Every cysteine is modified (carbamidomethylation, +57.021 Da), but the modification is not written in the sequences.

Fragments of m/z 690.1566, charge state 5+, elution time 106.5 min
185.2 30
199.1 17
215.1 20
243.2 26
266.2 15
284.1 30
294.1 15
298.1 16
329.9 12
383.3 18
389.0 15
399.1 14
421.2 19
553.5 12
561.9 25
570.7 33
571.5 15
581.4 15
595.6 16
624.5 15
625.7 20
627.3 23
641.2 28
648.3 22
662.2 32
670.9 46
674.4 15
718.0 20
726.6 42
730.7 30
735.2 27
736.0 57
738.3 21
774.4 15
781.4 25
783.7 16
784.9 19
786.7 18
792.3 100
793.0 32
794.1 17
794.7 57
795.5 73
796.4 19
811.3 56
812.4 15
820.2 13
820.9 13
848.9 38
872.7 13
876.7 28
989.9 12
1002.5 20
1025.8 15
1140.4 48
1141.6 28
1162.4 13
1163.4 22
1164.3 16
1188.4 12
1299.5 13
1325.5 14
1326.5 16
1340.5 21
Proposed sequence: LALESGEDPLHSPIEYILESIDTIYNIHHK (0.99)
Elemental formula: C156H240N38O50 | Precursor mass error: +1.8 ppm | Share of listed intensity explained: 39% | Bonds covered: 13 of 29 | Source protein: Iron-only hydrogenase maturation rSAM protein HydG (hydG, D6GSQ0) | Protein positions: 139-168 | Species: Filifactor alocis | Observed mass: 3445.747 Da
Ion assignments: {"y_2": 284.1, "y_3": 421.2, "y_5": 648.3, "y_6": 811.3, "y_9": 1140.4, "y_9^2+": 570.7, "y_10^2+": 627.3, "y_11": 1340.5, "y_11^2+": 670.9, "y_13^2+": 792.3, "y_14^2+": 848.9, "b_3": 298.1, "b_11": 1162.4, "b_15^2+": 794.7, "b_16^2+": 876.7, "b_18^2+": 989.9, "y_2-18": 266.2, "y_6 M+1": 812.4, "y_9 M+1": 1141.6}

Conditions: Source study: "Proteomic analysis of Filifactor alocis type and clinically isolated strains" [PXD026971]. Sample: Filifactor alocis. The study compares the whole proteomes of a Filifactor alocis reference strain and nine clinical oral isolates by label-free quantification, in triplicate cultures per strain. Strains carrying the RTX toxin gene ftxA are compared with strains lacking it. The sample: material: cells; medium: fastidious anaerobe agar; time: 3 days; extract: tryptic digest (PreOmics iST). The protein sample was treated with trypsin for digestion. Tandem mass spectra were obtained on Orbitrap Fusion by means of HCD fragmentation. Low-resolution MS/MS; allow 0.5 m/z on fragment masses.